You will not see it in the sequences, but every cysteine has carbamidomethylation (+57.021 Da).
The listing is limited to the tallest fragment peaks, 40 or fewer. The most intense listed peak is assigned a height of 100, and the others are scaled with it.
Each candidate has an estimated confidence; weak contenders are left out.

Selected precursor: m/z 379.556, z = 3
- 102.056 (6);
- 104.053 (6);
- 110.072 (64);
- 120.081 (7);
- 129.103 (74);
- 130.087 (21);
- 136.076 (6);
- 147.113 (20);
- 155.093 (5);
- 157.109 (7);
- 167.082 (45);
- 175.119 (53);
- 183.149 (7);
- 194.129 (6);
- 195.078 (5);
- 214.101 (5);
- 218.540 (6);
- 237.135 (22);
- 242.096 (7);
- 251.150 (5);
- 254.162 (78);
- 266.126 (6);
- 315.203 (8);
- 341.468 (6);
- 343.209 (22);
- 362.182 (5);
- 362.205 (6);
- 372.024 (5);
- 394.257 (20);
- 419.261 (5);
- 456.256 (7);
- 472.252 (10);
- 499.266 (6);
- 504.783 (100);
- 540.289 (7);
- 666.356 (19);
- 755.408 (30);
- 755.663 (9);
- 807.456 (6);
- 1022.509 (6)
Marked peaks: y1 +R = 175.119 | y3 +PA = 343.209 | y4 +E = 472.252 | y7 +PSV = 755.408 | y8++ +R = 456.256 | y9++ +P = 504.783 | y1-H2O = 157.109 | int PRPSVE = 666.356 | imm(E) = 102.056
Assignment: KPRPSVEPAR 0.99
PTMs: none
Calculated monoisotopic mass: 1135.6462 Da
Intensity explained: 34%
Bonds covered: 6 of 9
Source protein: Chromosome transmission fidelity protein 18 homolog (CHTF18, Q8WVB6)
Taxon: Homo sapiens
Precursor neutral mass: 1135.646 Da

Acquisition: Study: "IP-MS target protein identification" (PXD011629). Sample details: material: SDS-PAGE gel band of immunoprecipitate; treatment: immunoprecipitation with monoclonal antibody; extract: antibody pull-down, in-gel digest. Protease: trypsin. Fragmentation = HCD.